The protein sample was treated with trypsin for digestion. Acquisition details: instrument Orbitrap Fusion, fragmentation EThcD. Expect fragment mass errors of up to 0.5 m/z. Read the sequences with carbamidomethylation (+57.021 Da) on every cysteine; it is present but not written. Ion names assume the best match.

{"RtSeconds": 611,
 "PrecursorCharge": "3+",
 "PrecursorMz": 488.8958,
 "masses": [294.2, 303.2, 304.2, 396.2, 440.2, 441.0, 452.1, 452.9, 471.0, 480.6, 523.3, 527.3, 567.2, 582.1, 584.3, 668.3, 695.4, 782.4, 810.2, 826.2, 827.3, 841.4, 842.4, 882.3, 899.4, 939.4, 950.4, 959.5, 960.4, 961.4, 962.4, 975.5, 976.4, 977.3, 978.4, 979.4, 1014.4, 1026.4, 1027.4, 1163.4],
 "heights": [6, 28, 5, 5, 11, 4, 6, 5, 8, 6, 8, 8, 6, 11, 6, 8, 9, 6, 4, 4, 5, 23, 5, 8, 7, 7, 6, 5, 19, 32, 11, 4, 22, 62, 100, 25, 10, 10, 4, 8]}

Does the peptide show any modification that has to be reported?
No reportable modification.

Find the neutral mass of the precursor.
1463.666 Da, the result of (m/z minus 1.00728) times 3.

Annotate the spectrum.
y2 +FK 294.2; z4 452.1; z6 +TD 668.3; z8 +DV 882.3; z9 +G 939.4; z10 +S 1026.4; z11 +H 1163.4; z11++ 582.1; c2 +RE 303.2; c3 +H 440.2; c4 +S 527.3; c5 +G 584.3; c8 +DVT 899.4; c9 +D 1014.4

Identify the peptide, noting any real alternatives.
* REHSGDVTDSSFK - very strong, 99%

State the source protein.
DNA damage response protein kinase DUN1 (DUN1, P39009), residues 7 to 19.

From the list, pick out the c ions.
c2, c3, c4, c5, c8 and c9.

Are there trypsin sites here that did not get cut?
1 skipped, after R1.

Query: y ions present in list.
y2.